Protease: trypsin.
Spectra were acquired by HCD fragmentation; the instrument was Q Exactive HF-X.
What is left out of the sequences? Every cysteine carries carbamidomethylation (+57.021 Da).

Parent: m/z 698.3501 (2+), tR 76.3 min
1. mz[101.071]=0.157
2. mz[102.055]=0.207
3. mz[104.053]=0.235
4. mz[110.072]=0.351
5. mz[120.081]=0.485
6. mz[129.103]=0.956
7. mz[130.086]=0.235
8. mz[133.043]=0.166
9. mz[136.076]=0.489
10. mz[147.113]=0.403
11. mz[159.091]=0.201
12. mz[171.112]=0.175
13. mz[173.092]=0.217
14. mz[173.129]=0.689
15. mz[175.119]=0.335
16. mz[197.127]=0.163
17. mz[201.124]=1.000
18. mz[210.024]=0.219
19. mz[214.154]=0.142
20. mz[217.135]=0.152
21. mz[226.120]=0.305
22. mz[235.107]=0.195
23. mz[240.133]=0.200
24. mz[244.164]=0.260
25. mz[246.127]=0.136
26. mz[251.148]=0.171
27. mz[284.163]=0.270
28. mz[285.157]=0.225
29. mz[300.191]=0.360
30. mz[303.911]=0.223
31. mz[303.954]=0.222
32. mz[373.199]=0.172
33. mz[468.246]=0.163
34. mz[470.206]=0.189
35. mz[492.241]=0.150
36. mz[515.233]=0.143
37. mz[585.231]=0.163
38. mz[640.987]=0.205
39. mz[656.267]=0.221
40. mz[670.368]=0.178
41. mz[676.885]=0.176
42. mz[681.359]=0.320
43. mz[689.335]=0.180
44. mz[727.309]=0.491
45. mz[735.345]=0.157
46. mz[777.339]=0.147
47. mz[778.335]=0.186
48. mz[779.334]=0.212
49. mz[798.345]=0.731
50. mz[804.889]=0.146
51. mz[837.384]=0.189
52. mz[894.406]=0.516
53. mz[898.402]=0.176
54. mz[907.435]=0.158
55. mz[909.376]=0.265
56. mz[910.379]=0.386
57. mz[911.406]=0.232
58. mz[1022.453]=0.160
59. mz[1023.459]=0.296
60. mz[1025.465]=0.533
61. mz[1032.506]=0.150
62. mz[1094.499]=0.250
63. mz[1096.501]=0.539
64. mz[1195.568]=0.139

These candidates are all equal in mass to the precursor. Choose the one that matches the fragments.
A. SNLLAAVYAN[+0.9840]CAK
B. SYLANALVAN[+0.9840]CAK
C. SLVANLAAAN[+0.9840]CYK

Select C (SLVANLAAAN[+0.9840]CYK). Series b and y, matched ions: 2 for A, 2 for B and 11 for C.

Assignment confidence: high, 99%
Fragment ions:
147.113 → y1+
470.206 → y3+
585.231 → y4+
656.267 → y5+
727.309 → y6+
798.345 → y7+
1025.465 → y9+
1096.501 → y10+
1195.568 → y11+
201.124 → b2+
300.191 → b3+
129.103 → y1-H2O+
130.086 → y1-NH3+
894.406 → y8-NH3+
468.246 → b5-NH3+
173.129 → a2+
689.335 → precursor-H2O++
285.157 → internal VAN
133.043 → imm(C(cam))
136.076 → imm(Y)